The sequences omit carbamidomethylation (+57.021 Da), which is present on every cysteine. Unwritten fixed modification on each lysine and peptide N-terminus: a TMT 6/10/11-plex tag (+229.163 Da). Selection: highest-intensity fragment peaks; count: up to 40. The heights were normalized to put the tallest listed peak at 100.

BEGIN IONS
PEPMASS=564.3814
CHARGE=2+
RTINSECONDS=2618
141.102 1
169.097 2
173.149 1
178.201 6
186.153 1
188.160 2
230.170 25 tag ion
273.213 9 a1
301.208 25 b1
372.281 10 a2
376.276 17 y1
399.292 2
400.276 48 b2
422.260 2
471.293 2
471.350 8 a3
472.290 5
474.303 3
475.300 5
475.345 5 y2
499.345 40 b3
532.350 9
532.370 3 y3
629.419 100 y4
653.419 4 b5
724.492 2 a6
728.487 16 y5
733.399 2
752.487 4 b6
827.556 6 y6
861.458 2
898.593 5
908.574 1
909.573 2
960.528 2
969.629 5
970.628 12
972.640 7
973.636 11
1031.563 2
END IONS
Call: AVVPGVK
Confidence: 99%
Precursor mass error: +0.2 ppm
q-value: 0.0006
Source protein: Endoplasmic reticulum membrane protein complex subunit 7 (Emc7, Q9EP72)
Taxon: Mus musculus

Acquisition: Source species: Mus musculus. Conditions of this sample: run type: fraction series; material: liver; genotype: Hlcs floxed; time: 24 h fasted; tmt mix: eGFP-injected control and iCre-injected Hlcs liver knockout; fraction: 10. Digestion was done with trypsin. Spectra from Orbitrap Fusion Lumos, fragmentation method HCD.